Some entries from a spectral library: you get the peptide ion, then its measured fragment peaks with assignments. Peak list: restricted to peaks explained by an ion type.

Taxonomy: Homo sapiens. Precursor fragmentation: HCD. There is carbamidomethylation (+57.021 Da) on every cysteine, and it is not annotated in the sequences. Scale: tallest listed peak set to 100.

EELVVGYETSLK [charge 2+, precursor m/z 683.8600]
129.1030	6	y1-H2O
130.0869	3	y1-NH3
136.0766	5	immonium Y
147.1136	6	y1
171.1500	4	internal VV-CO
185.1657	16	internal LV-CO
199.1449	5	internal VV
201.1249	4	internal SL
213.1609	14	internal LV
215.1406	7	internal EL-CO
221.0931	3	internal GY
231.0986	22	a2
241.0830	17	b2-H2O
243.1352	18	internal EL
259.0937	58	b2
260.1975	5	y2
312.2298	6	internal LVV
324.1944	5	internal ELV-H2O
342.2036	14	internal ELV
347.2310	9	y3
354.1676	43	b3-H2O
372.1784	62	b3
441.2732	7	internal ELVV
443.2531	9	a4
448.2782	15	y4
453.2364	27	b4-H2O
471.2474	43	b4
542.3202	3	a5
552.3074	3	b5-H2O
570.3174	9	b5
577.3227	12	y5
740.3885	12	y6
779.3961	3	y7-H2O
797.4068	96	y7
878.4611	3	y8-H2O
896.4764	100	y8
995.5452	30	y9
1108.6310	13	y10
Probability: 99%

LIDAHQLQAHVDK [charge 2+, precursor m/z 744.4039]
110.0714	73	immonium H
129.1022	60	y1-H2O
130.0866	13	y1-NH3
147.1132	28	y1
199.1814	100	a2
209.1038	19	internal AH
227.1767	20	b2
262.1405	88	y2
342.2025	64	b3
361.2088	62	y3
452.1917	16	internal DAHQ
498.2667	44	y4
522.3044	55	a5
538.2878	56	y9++
550.3008	76	b5
564.3032	74	b10++
565.2906	22	y10-NH3++
569.3055	61	y5
573.8058	79	y10++
613.8334	15	b11++
631.3171	96	y11++
671.3481	83	b12++
678.3575	73	b6
687.8584	16	y12++
735.3937	43	p-H2O++
735.8945	44	p-NH3++
791.4363	44	b7
810.4443	54	y7
919.5059	44	b8
921.4714	48	y8-NH3
938.5113	82	y8
990.5451	74	b9
1075.5643	65	y9
1127.5972	19	b10
1146.6155	17	y10
1261.6268	49	y11
Probability: 99%

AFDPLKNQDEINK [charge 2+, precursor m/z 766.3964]
120.0820	14	immonium F
129.1030	25	y1-H2O
130.0876	5	y1-NH3
147.1138	13	y1
183.1498	4	internal PL-CO
191.1190	10	a2
211.1458	3	internal PL
213.0893	2	internal DP
219.1134	18	b2
243.1453	3	y2-H2O
244.1314	5	y2-NH3
261.1569	40	y2
263.1044	3	internal FD
326.1730	3	internal DPL
334.1419	14	b3
339.2402	7	internal PLK
374.2413	4	y3
431.1952	11	b4
503.2843	12	y4
544.2808	5	b5
591.3176	6	y10-NH3++
599.8283	100	y10++
657.3418	27	y11++
757.8807	5	p-NH3++
860.4227	18	y7
988.5162	14	y8
1029.5071	6	b9
1198.6421	13	y10
1271.6302	7	b11
Probability: 99%

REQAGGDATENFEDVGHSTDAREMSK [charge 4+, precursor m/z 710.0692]
102.0559	24	immonium E
110.0722	23	immonium H
120.0816	39	immonium F
129.1031	22	y1-H2O
130.0871	11	y1-NH3
147.1134	22	y1
203.1043	11	internal TE-CO
226.0835	9	internal EN-H2O
231.0991	10	internal TE
234.1243	9	b4-H2O++
244.0938	16	internal EN
271.6391	9	b5++
301.1140	10	internal AGGD
357.6646	12	b7++
361.1880	38	y6++
393.1833	9	b8++
414.2107	16	b3
434.7022	30	b9-H2O++
443.7057	21	b9++
485.2477	26	b4
499.2237	21	b10-H2O++
542.2706	20	b5
556.2413	9	b11-H2O++
581.2719	12	y10++
599.2933	18	b6
609.7850	23	y11++
638.7855	13	b12++
659.3182	41	y12++
705.8162	15	p-NH3++++
706.0655	13	p-NH3++++ iso1
714.3198	100	b7
716.8316	42	y13++
721.3717	27	y6
772.3488	21	y14-H2O++
781.3524	49	y14++
785.3564	70	b8
854.8883	40	y15++
868.3945	22	b9-H2O
886.4011	27	b9
903.3981	20	y16-NH3++
911.9100	56	y16++
967.4295	12	y17-H2O++
967.9188	21	y17-NH3++
976.4296	21	y17++
1015.4489	16	b10
1024.4742	20	y9
1026.9604	12	y18++
1218.5674	11	y11
Probability: 99%